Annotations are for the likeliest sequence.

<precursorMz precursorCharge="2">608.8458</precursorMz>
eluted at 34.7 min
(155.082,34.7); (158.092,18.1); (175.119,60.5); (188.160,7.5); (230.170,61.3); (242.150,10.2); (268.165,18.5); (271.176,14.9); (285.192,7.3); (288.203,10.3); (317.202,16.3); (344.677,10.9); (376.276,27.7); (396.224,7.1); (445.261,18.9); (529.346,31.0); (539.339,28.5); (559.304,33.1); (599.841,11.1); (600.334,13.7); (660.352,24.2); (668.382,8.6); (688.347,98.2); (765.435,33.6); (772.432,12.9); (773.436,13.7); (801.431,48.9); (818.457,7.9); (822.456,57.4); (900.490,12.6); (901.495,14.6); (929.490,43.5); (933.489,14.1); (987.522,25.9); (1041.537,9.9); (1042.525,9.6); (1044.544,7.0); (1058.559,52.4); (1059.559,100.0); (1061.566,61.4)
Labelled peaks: 688.347 is b4+, 230.170 is tag ion, 175.119 is y1+, 801.431 is b5+, 929.490 is b6+, 559.304 is b3+, 529.346 is y4+, 660.352 is a4+, 445.261 is b2+, 158.092 is y1-NH3+, 317.202 is b1+, 271.176 is y2-NH3+, 901.495 is a6+, 600.334 is precursor-NH3++, 773.436 is a5+, 772.432 is y6+, 900.490 is y7+, 599.841 is precursor-H2O++, 288.203 is y2+, 242.150 is int(LQ)
Best hit: [+229.1629]-SQNELQLR
Match confidence: high
Mods: a TMT 6/10/11-plex tag on the N-terminus | Molecular formula: C48[13C]4H90N15[15N]O17 | Theoretical neutral mass: 1215.6774 Da | Mass error: -0.3 ppm | Explained intensity: 52% | Cleavages seen: 7 of 7 | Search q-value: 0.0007 | Protein's organism: Drosophila melanogaster | Order not shown by the fragments: none

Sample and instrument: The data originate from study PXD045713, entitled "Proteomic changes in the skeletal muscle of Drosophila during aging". The sample analysed here came from Drosophila melanogaster. The sample: run type: fraction series; strain: w1118; material: thorax (skeletal muscle), male; mixed conditions: age 1 week and 8 weeks; fraction: 7. The digestion used trypsin. The instrument was Orbitrap Fusion, and the fragmentation method was HCD.